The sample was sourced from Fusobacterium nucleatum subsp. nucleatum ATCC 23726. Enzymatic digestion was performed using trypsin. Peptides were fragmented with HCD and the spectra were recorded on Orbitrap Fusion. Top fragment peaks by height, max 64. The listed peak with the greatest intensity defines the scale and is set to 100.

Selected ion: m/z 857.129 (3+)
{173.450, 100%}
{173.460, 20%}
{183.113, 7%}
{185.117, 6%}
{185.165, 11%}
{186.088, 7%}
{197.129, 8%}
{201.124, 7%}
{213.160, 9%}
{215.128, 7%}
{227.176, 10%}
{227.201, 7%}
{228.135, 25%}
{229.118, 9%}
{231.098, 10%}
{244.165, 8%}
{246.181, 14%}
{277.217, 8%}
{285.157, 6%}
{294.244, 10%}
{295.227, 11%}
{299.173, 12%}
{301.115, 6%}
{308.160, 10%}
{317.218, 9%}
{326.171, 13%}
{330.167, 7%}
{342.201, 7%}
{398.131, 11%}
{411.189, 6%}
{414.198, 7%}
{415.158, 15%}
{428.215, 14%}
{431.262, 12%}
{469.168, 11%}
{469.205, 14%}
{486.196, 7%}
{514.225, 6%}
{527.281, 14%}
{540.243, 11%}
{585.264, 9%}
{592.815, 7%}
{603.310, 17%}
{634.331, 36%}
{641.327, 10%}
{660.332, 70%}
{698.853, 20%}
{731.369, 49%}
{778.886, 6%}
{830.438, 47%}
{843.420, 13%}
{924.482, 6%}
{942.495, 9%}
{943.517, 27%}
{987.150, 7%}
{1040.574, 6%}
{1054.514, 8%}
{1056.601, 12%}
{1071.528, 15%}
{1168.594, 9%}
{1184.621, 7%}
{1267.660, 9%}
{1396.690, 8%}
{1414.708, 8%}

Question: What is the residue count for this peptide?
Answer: It contains 25 residues.

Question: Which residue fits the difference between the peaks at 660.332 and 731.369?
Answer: The gap equals 71.037 and corresponds to alanine (A), which has a residue mass of 71.037.

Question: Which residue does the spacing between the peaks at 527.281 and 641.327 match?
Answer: Peak-to-peak difference 114.046; matches asparagine (N), residue mass 114.043.

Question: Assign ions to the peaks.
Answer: 246.181: y2 +VK, 317.218: y3 +A, 431.262: y4 +N, 603.310: y6 +GD, 660.332: y7 +G, 731.369: y8 +A, 830.438: y9 +V, 943.517: y10 +L, 1056.601: y11 +L, 228.135: b2 +LN, 299.173: b3 +A, 428.215: b4 +E, 527.281: b5 +V, 641.327: b6 +N, 843.420: b8 +TT, 942.495: b9 +V, 1071.528: b10 +E, 1184.621: b11 +L, 1414.708: b13 +TE, 411.189: b4-NH3, 924.482: b9-H2O, 1054.514: b10-NH3, 1267.660: b12-H2O, 1396.690: b13-H2O, 183.113: internal-TV-H2O, 185.165: internal-VL-CO, 186.088: internal-NA, 201.124: internal-TV, 213.160: internal-VL, 227.176: internal-LL, 229.118: internal-EV, 231.098: internal-TE, 285.157: internal-NAV, 301.115: internal-DNA, 330.167: internal-TVE, 342.201: internal-VEL, 414.198: internal-NAEV

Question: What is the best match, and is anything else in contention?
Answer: LNAEVNTTVELTEVLLVAGGDNAVK
Certainty: 99%

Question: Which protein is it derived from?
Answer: Large ribosomal subunit protein bL21 (rplU, Q8REI5), residues 25 to 49.

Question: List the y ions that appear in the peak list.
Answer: y2, y3, y4, y6, y7, y8, y9, y10 and y11.

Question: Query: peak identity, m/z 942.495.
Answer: The ion observed at m/z 942.495 is b9. It represents the first 9 residues (LNAEVNTTV), charge 1+.